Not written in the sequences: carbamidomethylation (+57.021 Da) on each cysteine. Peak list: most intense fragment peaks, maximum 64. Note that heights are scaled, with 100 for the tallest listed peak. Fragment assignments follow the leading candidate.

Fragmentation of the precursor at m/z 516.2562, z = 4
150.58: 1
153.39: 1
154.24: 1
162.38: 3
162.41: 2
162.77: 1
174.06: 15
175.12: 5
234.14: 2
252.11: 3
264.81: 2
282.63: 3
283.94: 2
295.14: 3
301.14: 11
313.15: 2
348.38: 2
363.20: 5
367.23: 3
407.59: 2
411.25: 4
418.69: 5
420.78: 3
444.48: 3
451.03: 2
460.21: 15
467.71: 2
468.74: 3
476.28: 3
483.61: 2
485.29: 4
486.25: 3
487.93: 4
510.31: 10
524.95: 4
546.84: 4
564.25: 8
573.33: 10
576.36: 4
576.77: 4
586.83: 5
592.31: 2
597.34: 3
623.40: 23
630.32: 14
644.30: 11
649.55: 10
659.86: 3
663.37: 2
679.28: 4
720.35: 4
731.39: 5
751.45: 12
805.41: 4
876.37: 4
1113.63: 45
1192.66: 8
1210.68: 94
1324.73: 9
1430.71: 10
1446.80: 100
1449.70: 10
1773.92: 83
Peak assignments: y1 +R = 175.12 | y3 +HV = 411.25 | y4 +V = 510.31 | y5 +I = 623.40 | y6 +Q = 751.45 | y10 = 1113.63 | y11 +P = 1210.68 | y12 +N = 1324.73 | y13²⁺ +H = 731.39 | y13³⁺ = 487.93 | y16 +PSQ = 1773.92 | y17³⁺ +D = 630.32 | b1 +(ac)-M = 174.06 | y11-NH3²⁺ = 597.34 | HN internal = 252.11 | PSQHN internal = 564.25
Plausible peptides: {"(ac)-MDPSQHNPPAGHQIVHVR": "99%"}
Modifications: acetylation on the N-terminus
Elemental formula: C88H136N30O26S
Mass error: -0.3 ppm
Share of listed intensity explained: 53%

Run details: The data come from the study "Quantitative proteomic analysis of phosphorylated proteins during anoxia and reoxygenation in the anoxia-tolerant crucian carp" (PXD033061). Sample source (organism): Carassius carassius. Conditions of this sample: material: brain; extract: phosphopeptides (TiO2 enrichment). Protease for the digest: trypsin. Measurements were performed with Q Exactive as the instrument.